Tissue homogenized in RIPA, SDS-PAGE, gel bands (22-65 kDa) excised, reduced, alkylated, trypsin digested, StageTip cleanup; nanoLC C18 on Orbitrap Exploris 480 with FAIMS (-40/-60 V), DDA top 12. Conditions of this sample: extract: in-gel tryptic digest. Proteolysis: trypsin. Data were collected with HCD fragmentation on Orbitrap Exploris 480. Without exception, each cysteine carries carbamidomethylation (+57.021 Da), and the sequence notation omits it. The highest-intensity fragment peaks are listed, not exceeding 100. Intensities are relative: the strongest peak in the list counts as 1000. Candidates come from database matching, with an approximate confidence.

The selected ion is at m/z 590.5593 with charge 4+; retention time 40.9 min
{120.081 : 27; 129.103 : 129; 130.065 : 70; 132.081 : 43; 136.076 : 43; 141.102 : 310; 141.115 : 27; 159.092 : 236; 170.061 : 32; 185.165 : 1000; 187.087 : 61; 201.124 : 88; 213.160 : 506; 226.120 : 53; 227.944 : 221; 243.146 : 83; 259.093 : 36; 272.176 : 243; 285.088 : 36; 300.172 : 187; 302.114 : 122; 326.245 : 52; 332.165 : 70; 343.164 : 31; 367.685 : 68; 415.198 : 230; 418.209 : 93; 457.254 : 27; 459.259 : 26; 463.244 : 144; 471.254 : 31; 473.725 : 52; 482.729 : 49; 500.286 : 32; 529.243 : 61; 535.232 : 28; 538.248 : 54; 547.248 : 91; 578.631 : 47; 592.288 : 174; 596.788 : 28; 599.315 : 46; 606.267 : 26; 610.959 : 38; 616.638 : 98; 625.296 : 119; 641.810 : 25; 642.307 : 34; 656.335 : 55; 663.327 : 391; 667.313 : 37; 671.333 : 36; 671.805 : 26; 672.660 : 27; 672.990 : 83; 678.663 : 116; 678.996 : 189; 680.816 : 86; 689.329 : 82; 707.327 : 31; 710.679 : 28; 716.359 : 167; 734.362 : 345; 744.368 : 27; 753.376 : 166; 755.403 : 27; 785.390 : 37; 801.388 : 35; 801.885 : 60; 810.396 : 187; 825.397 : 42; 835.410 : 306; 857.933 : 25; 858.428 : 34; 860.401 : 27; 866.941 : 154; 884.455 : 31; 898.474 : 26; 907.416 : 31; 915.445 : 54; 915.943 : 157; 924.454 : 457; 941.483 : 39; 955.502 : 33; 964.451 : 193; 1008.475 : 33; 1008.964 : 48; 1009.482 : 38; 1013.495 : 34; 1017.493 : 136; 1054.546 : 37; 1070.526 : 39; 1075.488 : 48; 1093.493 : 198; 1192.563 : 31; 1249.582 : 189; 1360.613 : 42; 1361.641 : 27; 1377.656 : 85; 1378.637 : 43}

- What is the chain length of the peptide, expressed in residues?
  20 residues in total.

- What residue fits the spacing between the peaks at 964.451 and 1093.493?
  The observed gap, 129.042, agrees with the residue mass of glutamate (E), 129.043.

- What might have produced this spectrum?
  #1 LVLWDINKQGVEETAAECRK	99%

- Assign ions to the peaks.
  - 463.244: y3
- 592.288: y4
- 663.327: y5
- 332.165: y5²⁺
- 734.362: y6
- 367.685: y6²⁺
- 835.410: y7
- 418.209: y7²⁺
- 964.451: y8
- 482.729: y8²⁺
- 1093.493: y9
- 547.248: y9²⁺
- 1192.563: y10
- 596.788: y10²⁺
- 1249.582: y11
- 625.296: y11²⁺
- 1377.656: y12
- 689.329: y12²⁺
- 753.376: y13²⁺
- 810.396: y14²⁺
- 866.941: y15²⁺
- 924.454: y16²⁺
- 616.638: y16³⁺
- 1017.493: y17²⁺
- 678.663: y17³⁺
- 716.359: y18³⁺
- 213.160: b2
- 326.245: b3
- 129.103: y1-H2O
- 473.725: y8-H2O²⁺
- 1075.488: y9-H2O
- 538.248: y9-H2O²⁺
- 1360.613: y12-NH3
- 680.816: y12-NH3²⁺
- 744.368: y13-H2O²⁺
- 801.388: y14-H2O²⁺
- 801.885: y14-NH3²⁺
- 857.933: y15-H2O²⁺
- 858.428: y15-NH3²⁺
- 915.445: y16-H2O²⁺
- 915.943: y16-NH3²⁺
- 1008.475: y17-H2O²⁺
- 1008.964: y17-NH3²⁺
- 185.165: a2
- 243.146: internal-NK
- 259.093: internal-EE
- 272.176: internal-LW-CO
- 300.172: internal-LW
- 302.114: internal-WD
- 343.164: internal-DIN
- 415.198: internal-LWD
- 471.254: internal-DINK
- 529.243: internal-WDIN
- 159.092: immonium W
- 678.996: y17³⁺ M+1

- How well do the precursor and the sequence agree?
  The deviation from the calculated m/z of 590.5573 is +3.4 ppm.

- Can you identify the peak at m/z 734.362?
  The signal at m/z 734.362 corresponds to y6, namely the last 6 residues (AAECRK), charge 1+.

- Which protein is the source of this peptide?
  17beta-estradiol 17-dehydrogenase (HSD17B13, A0A0P6JTJ2, Heterocephalus glaber), residues 63 to 82.

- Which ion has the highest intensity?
  m/z 185.165 is identified as a2, representing the first 2 residues (LV), charge 1+, minus CO.